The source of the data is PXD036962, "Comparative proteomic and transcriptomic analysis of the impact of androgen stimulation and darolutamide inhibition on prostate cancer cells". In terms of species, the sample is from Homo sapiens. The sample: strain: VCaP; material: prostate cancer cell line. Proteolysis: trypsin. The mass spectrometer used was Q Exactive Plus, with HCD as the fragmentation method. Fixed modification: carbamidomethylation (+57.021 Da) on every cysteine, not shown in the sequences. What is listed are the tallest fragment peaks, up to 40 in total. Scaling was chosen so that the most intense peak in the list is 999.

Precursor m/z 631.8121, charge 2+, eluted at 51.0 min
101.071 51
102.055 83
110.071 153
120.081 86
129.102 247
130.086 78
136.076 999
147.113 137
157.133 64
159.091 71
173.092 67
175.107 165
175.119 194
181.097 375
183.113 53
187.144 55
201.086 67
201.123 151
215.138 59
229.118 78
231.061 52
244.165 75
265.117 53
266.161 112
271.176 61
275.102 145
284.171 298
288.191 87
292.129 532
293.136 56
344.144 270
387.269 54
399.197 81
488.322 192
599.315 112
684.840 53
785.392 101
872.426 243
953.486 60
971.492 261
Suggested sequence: YQVSWSLDHK
Confidence in the match: 99%
Modified residues: none | Formula: C58H83N15O17 | Calculated mass: 1261.6091 Da | Precursor mass error: +0.4 ppm | Bond coverage: 7 of 9
Annotated peaks: {"136.076": "immonium Y", "292.129": "b2+", "284.171": "y2+", "971.492": "y8+", "129.102": "y1-H2O+", "872.426": "y7+", "110.071": "immonium H", "201.123": "internal SL", "275.102": "b2-NH3+", "147.113": "y1+", "599.315": "y5+", "266.161": "y2-H2O+", "785.392": "y6+", "399.197": "y3+", "229.118": "internal LD", "130.086": "y1-NH3+", "159.091": "immonium W", "953.486": "y8-H2O+", "183.113": "internal SL-H2O", "101.071": "immonium Q"}